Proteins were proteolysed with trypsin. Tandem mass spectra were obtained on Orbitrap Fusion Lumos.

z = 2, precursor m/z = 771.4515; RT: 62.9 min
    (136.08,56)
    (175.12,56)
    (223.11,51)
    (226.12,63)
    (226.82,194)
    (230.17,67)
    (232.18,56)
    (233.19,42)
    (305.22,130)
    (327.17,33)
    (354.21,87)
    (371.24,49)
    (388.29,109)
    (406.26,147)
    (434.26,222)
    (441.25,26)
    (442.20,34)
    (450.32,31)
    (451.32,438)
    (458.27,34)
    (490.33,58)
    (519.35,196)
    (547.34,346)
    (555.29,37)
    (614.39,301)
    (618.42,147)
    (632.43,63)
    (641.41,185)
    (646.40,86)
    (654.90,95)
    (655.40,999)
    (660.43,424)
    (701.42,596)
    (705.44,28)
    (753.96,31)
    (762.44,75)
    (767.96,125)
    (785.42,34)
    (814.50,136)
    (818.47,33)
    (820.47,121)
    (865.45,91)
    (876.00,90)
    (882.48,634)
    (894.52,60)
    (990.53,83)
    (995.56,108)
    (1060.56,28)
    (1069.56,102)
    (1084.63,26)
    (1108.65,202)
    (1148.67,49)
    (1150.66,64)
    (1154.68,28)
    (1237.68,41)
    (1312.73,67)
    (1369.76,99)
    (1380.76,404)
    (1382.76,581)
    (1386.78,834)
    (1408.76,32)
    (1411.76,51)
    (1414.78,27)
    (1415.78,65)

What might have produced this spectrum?
(+304.21)-ELIPGGVNSPVR
Estimated confidence: 99%

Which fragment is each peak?
y1+: 175.12
cleaved tag: 305.22
y3-NH3+: 354.21
y3+: 371.24
a1+: 406.26
b1+: 434.26
y4-NH3+: 441.25
y4+: 458.27
a2+: 519.35
b2+: 547.34
y5-NH3+: 555.29
a3+: 632.43
b3+: 660.43
y8+: 785.42
b5+: 814.50
y9-NH3+: 865.45
y9+: 882.48
y10+: 995.56
b8+: 1084.63
y11+: 1108.65

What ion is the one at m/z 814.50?
Ion: b5+. m/z: 814.50. Corresponds to the first 5 residues (ELIPG), charge 1+.

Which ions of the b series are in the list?
b1, b2, b3, b5 and b8.